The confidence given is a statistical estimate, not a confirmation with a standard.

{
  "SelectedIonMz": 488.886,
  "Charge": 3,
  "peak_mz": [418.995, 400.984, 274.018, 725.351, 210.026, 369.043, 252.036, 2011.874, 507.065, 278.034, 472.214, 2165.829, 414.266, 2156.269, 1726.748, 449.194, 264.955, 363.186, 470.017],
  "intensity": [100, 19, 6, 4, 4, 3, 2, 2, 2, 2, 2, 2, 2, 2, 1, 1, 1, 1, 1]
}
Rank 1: GM(ox)EGFTTPETHNK (uncertain, 60%)
Measured neutral mass: 1463.636 Da
Ion assignments: 363.186 y6^2, 725.351 y6

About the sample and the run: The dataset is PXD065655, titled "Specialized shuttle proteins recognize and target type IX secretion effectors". Sample species: Flavobacterium johnsoniae. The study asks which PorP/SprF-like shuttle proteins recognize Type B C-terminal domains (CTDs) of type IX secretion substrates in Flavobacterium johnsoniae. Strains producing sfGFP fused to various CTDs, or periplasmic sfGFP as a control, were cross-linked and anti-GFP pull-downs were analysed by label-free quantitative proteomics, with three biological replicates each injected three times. Digestion enzyme: trypsin. Instrument of acquisition: Q Exactive Plus. Where isotope peaks gave a fragment's charge, it was converted to its singly charged m/z.